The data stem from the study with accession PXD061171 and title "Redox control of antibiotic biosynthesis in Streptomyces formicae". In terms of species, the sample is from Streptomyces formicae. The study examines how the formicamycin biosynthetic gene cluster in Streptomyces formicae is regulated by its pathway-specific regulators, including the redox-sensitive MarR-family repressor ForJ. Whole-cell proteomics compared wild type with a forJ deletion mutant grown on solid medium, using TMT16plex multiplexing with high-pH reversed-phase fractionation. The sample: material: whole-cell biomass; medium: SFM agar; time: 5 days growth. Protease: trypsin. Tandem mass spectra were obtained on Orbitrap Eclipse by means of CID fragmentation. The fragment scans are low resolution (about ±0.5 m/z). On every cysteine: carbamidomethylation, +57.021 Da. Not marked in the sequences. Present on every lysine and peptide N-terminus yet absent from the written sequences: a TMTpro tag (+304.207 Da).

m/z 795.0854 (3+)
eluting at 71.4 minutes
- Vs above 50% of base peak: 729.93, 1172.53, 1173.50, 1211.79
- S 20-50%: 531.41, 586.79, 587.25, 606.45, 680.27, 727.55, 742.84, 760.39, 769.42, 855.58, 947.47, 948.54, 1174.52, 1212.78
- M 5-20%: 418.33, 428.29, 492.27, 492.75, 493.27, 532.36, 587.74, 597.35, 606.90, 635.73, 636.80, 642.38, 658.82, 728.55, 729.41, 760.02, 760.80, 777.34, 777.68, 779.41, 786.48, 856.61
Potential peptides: {"ILPVQEQVPGEEYPHGMR": "strong, 90%"}
Molecular formula: C100[13C]7H168N26[15N]2O31S
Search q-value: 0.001
From protein: Transcription termination/antitermination protein NusA (nusA, A0A291QH72)
Location: 141-158
Species: Streptomyces formicae
Precursor neutral mass: 2382.234 Da
Peptide ends: one end was not made by the enzyme
Fragment matches: 597.35 y5, 760.39 y6, 1172.53 y10, 586.79 y10++, 418.33 b1, 531.41 b2, 727.55 b4, 855.58 b5, 428.29 b5++, 1211.79 b8, 532.36 b2 isotope, 728.55 b4 isotope, 856.61 b5 isotope, 1173.50 y10 isotope, 1212.78 b8 isotope